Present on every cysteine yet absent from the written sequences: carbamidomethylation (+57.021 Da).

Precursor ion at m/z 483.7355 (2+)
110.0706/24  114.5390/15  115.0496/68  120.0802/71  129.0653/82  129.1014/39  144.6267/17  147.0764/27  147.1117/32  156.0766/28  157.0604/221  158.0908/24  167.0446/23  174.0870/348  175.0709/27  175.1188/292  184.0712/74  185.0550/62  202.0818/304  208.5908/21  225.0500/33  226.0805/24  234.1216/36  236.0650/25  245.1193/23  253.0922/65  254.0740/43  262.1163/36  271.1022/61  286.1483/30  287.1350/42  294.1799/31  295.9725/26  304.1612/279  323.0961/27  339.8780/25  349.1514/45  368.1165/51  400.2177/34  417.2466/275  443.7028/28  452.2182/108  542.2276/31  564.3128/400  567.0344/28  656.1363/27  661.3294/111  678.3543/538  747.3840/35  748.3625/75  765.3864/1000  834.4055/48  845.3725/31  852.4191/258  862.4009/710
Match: NSSNFIER [0.99]
Mods: none | Mass error: -0.2 ppm | Matched intensity: 74% | Cleavages seen: 7 of 7 | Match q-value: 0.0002 | Neutral mass: 965.456 Da
Matched peaks:
* 120.0802 = imm(F)
* 147.0764 = internal SS-CO
* 157.0604 = internal SS-H2O
* 158.0908 = y1-NH3+
* 174.0870 = a2+
* 175.0709 = internal SS
* 175.1188 = y1+
* 184.0712 = b2-H2O+
* 185.0550 = b2-NH3+
* 202.0818 = b2+
* 234.1216 = internal NF-CO
* 262.1163 = internal NF
* 271.1022 = b3-H2O+
* 286.1483 = y2-H2O+
* 287.1350 = y2-NH3+
* 304.1612 = y2+
* 349.1514 = internal SNF
* 400.2177 = y3-NH3+
* 417.2466 = y3+
* 564.3128 = y4+
* 661.3294 = y5-NH3+
* 678.3543 = y5+
* 747.3840 = y6-H2O+
* 748.3625 = y6-NH3+
* 765.3864 = y6+
* 834.4055 = y7-H2O+
* 852.4191 = y7+

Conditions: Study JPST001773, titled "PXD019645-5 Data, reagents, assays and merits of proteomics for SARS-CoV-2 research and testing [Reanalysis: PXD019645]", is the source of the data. Proteins were digested with trypsin. Instrument | Orbitrap Fusion Lumos.